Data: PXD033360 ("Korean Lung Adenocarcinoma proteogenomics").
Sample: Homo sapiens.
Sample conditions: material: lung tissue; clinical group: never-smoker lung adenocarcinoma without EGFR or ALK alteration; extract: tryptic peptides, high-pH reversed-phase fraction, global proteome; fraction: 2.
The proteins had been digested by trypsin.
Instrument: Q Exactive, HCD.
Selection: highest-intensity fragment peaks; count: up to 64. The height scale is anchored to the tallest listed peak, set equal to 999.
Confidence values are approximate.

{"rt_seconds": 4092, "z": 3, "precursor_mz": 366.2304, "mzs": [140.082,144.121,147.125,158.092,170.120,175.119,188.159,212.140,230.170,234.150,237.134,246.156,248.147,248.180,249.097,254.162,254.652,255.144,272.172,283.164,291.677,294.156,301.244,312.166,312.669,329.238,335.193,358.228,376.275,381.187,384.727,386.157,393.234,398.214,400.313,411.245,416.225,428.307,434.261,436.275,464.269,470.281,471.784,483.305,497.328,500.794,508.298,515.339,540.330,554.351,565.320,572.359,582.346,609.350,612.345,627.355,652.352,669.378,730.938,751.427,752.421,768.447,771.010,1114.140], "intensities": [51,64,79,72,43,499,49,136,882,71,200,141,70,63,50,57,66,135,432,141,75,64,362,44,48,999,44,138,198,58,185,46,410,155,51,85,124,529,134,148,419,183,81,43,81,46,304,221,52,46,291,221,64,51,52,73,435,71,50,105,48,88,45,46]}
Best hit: [+229.1629]-VVSGPRPR
P(correct): 99%
Molecular formula: C45[13C]4H86N15[15N]O12
Calculated mass: 1095.6716 Da
Precursor mass error: -2.0 ppm
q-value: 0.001
From protein: Ubiquitin-like modifier-activating enzyme 7 (UBA7, P41226)
Position in protein: 871-878
Observed mass: 1095.669 Da
Peaks accounted for:
m/z 175.12: y1
m/z 272.17: y2
m/z 582.35: y5
m/z 291.68: y5++
m/z 669.38: y6
m/z 335.19: y6++
m/z 768.45: y7
m/z 384.73: y7++
m/z 329.24: b1
m/z 428.31: b2
m/z 515.34: b3
m/z 572.36: b4
m/z 158.09: y1-NH3
m/z 254.16: y2-H2O
m/z 255.14: y2-NH3
m/z 411.25: y3-NH3
m/z 508.30: y4-NH3
m/z 254.65: y4-NH3++
m/z 565.32: y5-NH3
m/z 283.16: y5-NH3++
m/z 652.35: y6-NH3
m/z 751.43: y7-NH3
m/z 497.33: b3-H2O
m/z 554.35: b4-H2O
m/z 301.24: a1
m/z 400.31: a2
m/z 398.21: internal SGPR
m/z 230.17: whole tag